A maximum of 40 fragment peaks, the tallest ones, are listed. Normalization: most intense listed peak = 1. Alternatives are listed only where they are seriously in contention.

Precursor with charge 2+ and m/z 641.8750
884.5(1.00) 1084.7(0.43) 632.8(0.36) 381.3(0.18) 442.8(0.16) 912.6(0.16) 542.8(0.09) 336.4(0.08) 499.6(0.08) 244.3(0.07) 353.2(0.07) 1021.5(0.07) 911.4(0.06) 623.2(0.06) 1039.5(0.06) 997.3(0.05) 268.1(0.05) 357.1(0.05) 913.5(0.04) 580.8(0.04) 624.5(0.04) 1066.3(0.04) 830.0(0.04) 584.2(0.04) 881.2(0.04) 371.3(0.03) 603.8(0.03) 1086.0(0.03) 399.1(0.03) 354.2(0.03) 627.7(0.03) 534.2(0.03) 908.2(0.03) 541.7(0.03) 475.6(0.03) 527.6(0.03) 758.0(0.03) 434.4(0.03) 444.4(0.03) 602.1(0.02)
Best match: VVSLPSNAASLPK (0.99)
Mods: none
Elemental formula: C57H99N15O18
Theoretical neutral mass: 1281.7293 Da
Precursor mass error: +4.8 ppm
Explained intensity: 69%
Protein match: peptidylprolyl isomerase (M408DRAFT_333650, A0A0C3APF6)
Protein positions: 85-97
Taxon: Serendipita vermifera
Marked peaks:
884.5(1.00)(y9) 1084.7(0.43)(y11) 632.8(0.36)(prec-H2O++) 381.3(0.18)(b4-H2O) 442.8(0.16)(y9++) 912.6(0.16)(n/a) 542.8(0.09)(y11++) 336.4(0.08)(n/a) 499.6(0.08)(n/a) 244.3(0.07)(y2) 353.2(0.07)(n/a) 1021.5(0.07)(b11-H2O) 911.4(0.06)(n/a) 623.2(0.06)(n/a) 1039.5(0.06)(b11) 997.3(0.05)(n/a) 268.1(0.05)(b3-H2O) 357.1(0.05)(y3) 913.5(0.04)(n/a) 580.8(0.04)(n/a) 624.5(0.04)(n/a) 1066.3(0.04)(n/a) 830.0(0.04)(n/a) 584.2(0.04)(n/a) 881.2(0.04)(n/a) 371.3(0.03)(a4) 603.8(0.03)(n/a) 1086.0(0.03)(n/a) 399.1(0.03)(b4) 354.2(0.03)(n/a) 627.7(0.03)(n/a) 534.2(0.03)(n/a) 908.2(0.03)(n/a) 541.7(0.03)(n/a) 475.6(0.03)(n/a) 527.6(0.03)(n/a) 758.0(0.03)(n/a) 434.4(0.03)(n/a) 444.4(0.03)(y4) 602.1(0.02)(n/a)

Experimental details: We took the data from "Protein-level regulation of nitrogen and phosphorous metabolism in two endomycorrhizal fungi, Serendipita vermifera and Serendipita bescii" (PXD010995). Sample species: Serendipita vermifera MAFF 305830. Sample conditions: method: 2D LC-MS/MS, LTQ Orbitrap. Proteins were subjected to digestion with trypsin. Fragments were measured at unit resolution, so match them within 0.5 m/z.